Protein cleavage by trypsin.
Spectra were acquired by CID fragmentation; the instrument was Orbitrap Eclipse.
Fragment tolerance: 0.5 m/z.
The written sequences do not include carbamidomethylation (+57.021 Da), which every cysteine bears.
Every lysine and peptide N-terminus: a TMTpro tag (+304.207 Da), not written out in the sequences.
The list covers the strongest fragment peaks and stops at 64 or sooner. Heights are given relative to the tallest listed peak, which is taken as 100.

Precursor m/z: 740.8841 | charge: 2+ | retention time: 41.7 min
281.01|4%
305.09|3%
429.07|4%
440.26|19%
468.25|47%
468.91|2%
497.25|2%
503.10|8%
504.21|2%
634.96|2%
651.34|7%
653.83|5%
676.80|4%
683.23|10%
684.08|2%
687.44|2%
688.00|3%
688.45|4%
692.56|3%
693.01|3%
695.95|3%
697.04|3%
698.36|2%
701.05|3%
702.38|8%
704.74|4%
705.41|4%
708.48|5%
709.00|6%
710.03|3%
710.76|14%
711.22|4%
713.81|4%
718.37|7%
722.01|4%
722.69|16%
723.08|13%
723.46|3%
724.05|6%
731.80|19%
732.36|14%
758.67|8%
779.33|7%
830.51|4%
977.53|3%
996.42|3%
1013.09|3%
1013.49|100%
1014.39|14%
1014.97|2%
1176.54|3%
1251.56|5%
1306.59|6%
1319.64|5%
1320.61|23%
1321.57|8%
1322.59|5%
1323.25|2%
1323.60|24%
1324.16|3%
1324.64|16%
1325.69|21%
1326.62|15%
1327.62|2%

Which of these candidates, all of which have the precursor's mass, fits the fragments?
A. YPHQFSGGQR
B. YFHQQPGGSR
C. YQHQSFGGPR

Answer A: YPHQFSGGQR. Matches among the b and y ions: 10 for A, 4 for B and 4 for C.

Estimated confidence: 99%
Identified fragments:
- 1013.49: y9
- 468.25: b1
- 731.80: precursor-18^2
- 440.26: a1
- 1014.39: y9 iso1
- 702.38: b3
- 651.34: y6
- 779.33: y7
- 1306.59: b9
- 830.51: b4
- 996.42: y9-17
- 977.53: b5